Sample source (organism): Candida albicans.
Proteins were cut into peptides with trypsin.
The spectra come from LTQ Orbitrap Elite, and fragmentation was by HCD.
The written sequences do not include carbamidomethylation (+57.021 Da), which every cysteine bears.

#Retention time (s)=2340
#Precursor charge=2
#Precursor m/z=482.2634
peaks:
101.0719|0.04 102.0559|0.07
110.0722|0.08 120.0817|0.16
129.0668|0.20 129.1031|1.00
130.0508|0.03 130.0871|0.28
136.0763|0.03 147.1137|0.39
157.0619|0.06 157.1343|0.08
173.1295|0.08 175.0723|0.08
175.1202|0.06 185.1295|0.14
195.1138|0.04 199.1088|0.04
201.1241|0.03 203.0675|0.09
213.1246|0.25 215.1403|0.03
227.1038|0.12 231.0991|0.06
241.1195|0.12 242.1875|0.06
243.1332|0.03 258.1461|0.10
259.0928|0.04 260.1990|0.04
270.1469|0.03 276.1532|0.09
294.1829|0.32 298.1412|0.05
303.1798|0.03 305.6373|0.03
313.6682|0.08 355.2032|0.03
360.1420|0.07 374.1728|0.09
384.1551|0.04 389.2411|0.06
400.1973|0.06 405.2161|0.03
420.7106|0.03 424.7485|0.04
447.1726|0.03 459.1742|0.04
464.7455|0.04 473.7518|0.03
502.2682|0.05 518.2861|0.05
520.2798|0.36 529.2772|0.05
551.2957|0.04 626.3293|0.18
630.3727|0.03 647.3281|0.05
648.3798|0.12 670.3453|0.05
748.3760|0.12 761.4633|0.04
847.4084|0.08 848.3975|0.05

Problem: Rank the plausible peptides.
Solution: KLSDPFEK, 99%

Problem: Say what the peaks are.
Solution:
immonium E 102.06
immonium F 120.08
y1-H2O 129.10
y1-NH3 130.09
y1 147.11
b2 242.19
y2-H2O 258.15
y2 276.15
int(PFE) 374.17
b7-H2O++ 400.20
y3-H2O 405.22
parent-NH3++ 473.75
y4-H2O 502.27
y4 520.28
b6-H2O 670.35

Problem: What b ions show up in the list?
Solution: b2.

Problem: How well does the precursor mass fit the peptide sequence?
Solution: That is an error of +5.1 ppm, since the calculated m/z is 482.2609.